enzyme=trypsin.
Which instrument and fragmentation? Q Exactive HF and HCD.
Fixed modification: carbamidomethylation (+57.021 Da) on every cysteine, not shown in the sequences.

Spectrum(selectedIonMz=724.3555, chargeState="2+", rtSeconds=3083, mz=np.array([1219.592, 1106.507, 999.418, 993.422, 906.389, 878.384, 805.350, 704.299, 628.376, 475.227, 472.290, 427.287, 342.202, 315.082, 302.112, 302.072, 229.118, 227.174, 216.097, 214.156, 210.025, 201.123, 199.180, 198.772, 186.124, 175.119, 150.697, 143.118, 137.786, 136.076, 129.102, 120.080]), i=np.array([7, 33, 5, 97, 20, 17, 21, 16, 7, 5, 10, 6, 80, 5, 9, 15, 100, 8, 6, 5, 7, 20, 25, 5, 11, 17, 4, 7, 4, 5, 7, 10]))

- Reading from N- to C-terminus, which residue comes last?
  That is arginine (R).

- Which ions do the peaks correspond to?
  y1 +R (175.119), y4 +NAD (475.227), y6 +ND (704.299), y7 +T (805.350), y8 +T (906.389), y9 +S (993.422), y10 +I (1106.507), y11 +L (1219.592), b2 +VE (229.118), b3 +L (342.202), a2 (201.123), internal-LI-CO (199.180), internal-TN (216.097), internal-LI (227.174)

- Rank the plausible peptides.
  VELISTTNDNADR 99%

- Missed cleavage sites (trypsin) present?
  Count: 0.